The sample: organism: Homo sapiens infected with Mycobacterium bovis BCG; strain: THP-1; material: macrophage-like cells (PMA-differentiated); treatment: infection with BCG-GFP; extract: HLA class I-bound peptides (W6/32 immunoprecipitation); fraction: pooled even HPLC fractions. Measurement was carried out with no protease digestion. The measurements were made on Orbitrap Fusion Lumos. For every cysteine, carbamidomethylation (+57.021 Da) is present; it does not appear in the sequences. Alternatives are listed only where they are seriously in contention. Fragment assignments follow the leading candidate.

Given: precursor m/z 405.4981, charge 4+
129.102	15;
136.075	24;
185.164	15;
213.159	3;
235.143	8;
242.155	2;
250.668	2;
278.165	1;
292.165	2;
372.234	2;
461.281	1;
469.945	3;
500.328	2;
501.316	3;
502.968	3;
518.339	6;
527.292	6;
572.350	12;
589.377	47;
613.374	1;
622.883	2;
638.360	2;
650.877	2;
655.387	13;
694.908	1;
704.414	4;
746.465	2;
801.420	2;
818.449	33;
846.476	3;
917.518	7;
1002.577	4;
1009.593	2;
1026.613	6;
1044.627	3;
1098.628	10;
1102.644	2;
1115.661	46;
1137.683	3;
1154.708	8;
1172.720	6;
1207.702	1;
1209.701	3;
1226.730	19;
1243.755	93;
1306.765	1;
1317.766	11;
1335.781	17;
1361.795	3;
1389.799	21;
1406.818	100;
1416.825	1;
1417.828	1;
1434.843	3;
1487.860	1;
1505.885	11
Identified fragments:
461.281 → y4
589.377 → y5 +K
846.476 → y8 +AAD
1002.577 → y9 +R
1115.661 → y10 +I
1243.755 → y11 +K
1406.818 → y12 +Y
1505.885 → y13 +V
213.159 → b2 +IV
572.350 → y5-NH3
1098.628 → y10-NH3
1226.730 → y11-NH3
613.374 → y11-H2O^2
1389.799 → y12-NH3
694.908 → y12-H2O^2
185.164 → a2
292.165 → internal YK
372.234 → internal KRS
500.328 → internal KRSK
136.075 → Imm-Y
ID: IVYKIRAADKRSKA
Confidence: confident
Next best: -
Precursor error: -2.8 ppm | Bond coverage: 8 of 13 | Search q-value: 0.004 | Protein match: ATP synthase F(0) complex subunit j, mitochondrial (ATP5MJ, P56378) | Location: 34-47 | Measured neutral mass: 1617.963 Da